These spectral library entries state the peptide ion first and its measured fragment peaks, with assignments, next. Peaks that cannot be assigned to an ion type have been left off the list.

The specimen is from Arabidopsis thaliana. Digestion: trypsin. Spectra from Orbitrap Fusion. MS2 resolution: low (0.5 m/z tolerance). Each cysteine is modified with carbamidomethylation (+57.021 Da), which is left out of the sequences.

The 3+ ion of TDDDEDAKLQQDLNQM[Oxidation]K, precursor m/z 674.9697
129.04; 100 (y1-H2O) / 216.97; 56 (b2) / 294.19; 37 (y2)
332.17; 34 (b3) / 447.24; 31 (b4) / 536.30; 37 (y4)
631.65; 61 (y10²⁺) / 666.93; 56 (y11²⁺) / 724.54; 31 (y12²⁺)
892.28; 34 (y7) / 904.01; 74 (y15²⁺) / 1020.61; 49 (y8)
1133.59; 42 (y9)
Est. probability: 0.99

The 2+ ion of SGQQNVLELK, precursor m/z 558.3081
144.90; 17 (b2) / 147.15; 34 (y1) / 242.23; 29 (y2-H2O)
260.28; 85 (y2) / 273.02; 26 (b3) / 389.38; 64 (y3)
502.35; 88 (y4) / 503.33; 23 (y4+i) / 601.55; 51 (y5)
614.29; 17 (b6) / 715.46; 100 (y6) / 716.61; 26 (y6+i)
727.26; 44 (b7) / 825.47; 20 (y7-H2O) / 843.50; 88 (y7)
844.69; 18 (y7+i) / 1028.66; 22 (y9)
Est. probability: 0.99

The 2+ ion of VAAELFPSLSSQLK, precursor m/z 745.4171
170.97; 9 (b2) / 242.04; 9 (b3) / 343.21; 4 (a4)
371.21; 8 (b4) / 388.28; 5 (y3) / 456.30; 5 (a5)
475.36; 5 (y4) / 562.25; 6 (y5) / 631.36; 5 (b6)
675.38; 7 (y6) / 676.37; 4 (y6+i) / 762.49; 6 (y7)
841.51; 6 (y8-H2O) / 859.49; 100 (y8) / 860.48; 46 (y8+i)
988.57; 4 (y9-H2O) / 1006.53; 34 (y9) / 1007.55; 24 (y9+i)
1119.64; 13 (y10) / 1120.61; 9 (y10+i) / 1248.73; 7 (y11)
1319.74; 4 (y12)
Est. probability: 0.99

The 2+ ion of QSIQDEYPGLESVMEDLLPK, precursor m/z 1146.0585
244.19; 54 (y2) / 311.29; 42 (b3-H2O) / 329.20; 47 (b3)
470.35; 28 (y4) / 554.35; 23 (b5-H2O) / 555.35; 54 (b5-NH3)
572.22; 27 (b5) / 683.29; 20 (b6-H2O) / 684.29; 61 (b6-NH3)
696.44; 19 (y6-H2O) / 701.30; 18 (b6) / 714.62; 56 (y13²⁺ or y6)
845.50; 35 (y7) / 1031.64; 39 (y9) / 1330.82; 28 (y12)
1427.67; 100 (y13)
Est. probability: 0.99